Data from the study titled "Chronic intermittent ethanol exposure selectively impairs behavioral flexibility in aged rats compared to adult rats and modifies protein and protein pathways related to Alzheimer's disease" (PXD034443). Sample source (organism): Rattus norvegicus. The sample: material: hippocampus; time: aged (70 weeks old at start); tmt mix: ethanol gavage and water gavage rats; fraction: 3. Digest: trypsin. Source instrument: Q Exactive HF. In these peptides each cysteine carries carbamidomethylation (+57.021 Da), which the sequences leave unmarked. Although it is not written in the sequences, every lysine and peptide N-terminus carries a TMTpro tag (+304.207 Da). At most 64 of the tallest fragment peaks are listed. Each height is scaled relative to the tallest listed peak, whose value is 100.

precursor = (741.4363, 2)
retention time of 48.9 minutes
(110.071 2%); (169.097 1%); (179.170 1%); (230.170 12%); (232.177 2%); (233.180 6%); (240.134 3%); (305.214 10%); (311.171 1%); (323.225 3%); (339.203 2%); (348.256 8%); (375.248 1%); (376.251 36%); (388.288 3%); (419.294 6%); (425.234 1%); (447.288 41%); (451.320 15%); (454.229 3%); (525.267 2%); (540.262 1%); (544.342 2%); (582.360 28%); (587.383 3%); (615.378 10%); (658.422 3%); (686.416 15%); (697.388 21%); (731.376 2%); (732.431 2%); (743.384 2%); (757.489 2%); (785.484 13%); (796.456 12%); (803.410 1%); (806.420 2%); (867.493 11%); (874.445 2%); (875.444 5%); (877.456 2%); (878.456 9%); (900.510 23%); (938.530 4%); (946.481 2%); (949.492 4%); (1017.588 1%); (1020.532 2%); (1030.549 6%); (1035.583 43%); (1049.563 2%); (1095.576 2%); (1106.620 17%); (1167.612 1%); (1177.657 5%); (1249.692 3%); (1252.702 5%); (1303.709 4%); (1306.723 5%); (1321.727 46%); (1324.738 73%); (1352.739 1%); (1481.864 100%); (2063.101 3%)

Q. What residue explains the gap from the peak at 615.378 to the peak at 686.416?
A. Measured gap 71.038 versus residue mass 71.037: a match to alanine (A).

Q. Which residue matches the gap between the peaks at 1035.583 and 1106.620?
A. It works out to 71.037, which fits alanine (A) (residue mass 71.037).

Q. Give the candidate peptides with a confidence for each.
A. AAPAAVDMK
Conf.: near certain

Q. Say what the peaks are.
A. 451.32 y1, 582.36 y2, 697.39 y3, 796.46 y4, 867.49 y5, 938.53 y6, 1035.58 y7, 1106.62 y8, 376.25 b1, 447.29 b2, 544.34 b3, 615.38 b4, 686.42 b5, 785.48 b6, 900.51 b7, 348.26 a1, 419.29 a2, 587.38 a4, 658.42 a5, 757.49 a6, 732.43 prec-H2O 2+, 1481.86 prec, 169.10 internal AP, 240.13 internal APA, 311.17 internal APAA, 339.20 internal PAAV, 454.23 internal PAAVD, 305.21 intact tag